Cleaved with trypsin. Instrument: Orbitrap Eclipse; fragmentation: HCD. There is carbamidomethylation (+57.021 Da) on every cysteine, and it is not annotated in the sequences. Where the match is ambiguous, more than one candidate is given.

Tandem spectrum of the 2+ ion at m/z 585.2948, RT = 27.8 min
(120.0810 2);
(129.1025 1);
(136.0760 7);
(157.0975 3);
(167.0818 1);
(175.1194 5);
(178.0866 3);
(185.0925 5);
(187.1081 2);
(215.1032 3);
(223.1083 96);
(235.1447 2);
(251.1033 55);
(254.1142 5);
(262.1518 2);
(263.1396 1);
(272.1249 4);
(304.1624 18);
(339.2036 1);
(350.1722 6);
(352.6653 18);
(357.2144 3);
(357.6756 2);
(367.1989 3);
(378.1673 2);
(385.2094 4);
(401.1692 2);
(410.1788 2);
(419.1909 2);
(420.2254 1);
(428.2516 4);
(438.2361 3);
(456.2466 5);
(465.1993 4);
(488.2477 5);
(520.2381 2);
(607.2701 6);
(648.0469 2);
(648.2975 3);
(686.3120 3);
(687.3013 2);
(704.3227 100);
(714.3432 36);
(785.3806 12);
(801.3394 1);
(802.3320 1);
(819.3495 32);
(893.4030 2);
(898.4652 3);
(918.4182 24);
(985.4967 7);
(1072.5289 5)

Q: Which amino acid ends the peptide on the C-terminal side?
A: Arginine (R).

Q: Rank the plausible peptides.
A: PSSLAPEPESR - secure, 99%

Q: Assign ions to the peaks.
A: 175.1194 (y1 +R) | 262.1518 (y2 +S) | 488.2477 (y4 +PE) | 714.3432 (y6 +PE) | 357.6756 (y6 2+) | 785.3806 (y7 +A) | 898.4652 (y8 +L) | 985.4967 (y9 +S) | 1072.5289 (y10 +S) | 185.0925 (b2 +PS) | 272.1249 (b3 +S) | 385.2094 (b4 +L) | 456.2466 (b5 +A) | 167.0818 (b2-H2O) | 254.1142 (b3-H2O) | 367.1989 (b4-H2O) | 438.2361 (b5-H2O) | 157.0975 (a2) | 357.2144 (a4) | 428.2516 (a5)

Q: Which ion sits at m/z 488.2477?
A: The peak at m/z 488.2477 belongs to y4, i.e. the last 4 residues (PESR), charge 1+.

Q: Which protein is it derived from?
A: Adenylate kinase 2, mitochondrial (Ak2, A0A9J7FF76), residues 3 to 13 (other genes whose proteins hold it: 1).

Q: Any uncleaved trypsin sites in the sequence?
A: Count: 0.